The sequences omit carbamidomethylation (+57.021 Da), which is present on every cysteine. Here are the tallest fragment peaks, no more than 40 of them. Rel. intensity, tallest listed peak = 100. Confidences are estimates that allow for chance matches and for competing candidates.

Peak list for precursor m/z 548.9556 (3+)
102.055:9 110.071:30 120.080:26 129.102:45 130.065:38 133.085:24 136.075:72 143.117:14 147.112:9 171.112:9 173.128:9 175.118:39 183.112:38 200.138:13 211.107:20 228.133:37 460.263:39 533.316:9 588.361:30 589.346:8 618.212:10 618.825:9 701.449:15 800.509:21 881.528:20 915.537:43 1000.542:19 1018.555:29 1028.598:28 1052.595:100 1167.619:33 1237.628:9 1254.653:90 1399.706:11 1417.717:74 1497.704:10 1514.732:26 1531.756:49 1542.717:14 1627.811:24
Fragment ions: 175.118 y1 +R | 460.263 y3 +WV | 588.361 y4 +K | 701.449 y5 +I | 800.509 y6 +V | 915.537 y7 +D | 1052.595 y8 +H | 1167.619 y9 +D | 1254.653 y10 +S | 1417.717 y11 +Y | 1531.756 y12 +N | 228.133 b2 +LN | 1237.628 y10-NH3 | 618.825 y10-H2O++ | 1399.706 y11-H2O | 1514.732 y12-NH3 | 211.107 b2-NH3 | 200.138 a2 | 110.071 imm H | 136.075 imm Y
First choice: LNYSDHDVIKWVR - confident, 99%
PTMs: none; Formula: C75H113N21O21; Calculated monoisotopic mass: 1643.8420 Da; Precursor error: +1.8 ppm; Explained intensity: 66%; Cleavages seen: 11 of 12; Protein match: AP-2 complex subunit mu (AP2M1, Q96CW1); Order not shown by the fragments: W11-V12

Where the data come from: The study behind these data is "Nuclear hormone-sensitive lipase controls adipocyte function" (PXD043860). The sample was sourced from Homo sapiens. Digestion protease: trypsin. Acquired on Q Exactive. Fragment peaks have been charge-reduced to 1+ wherever their charge could be determined.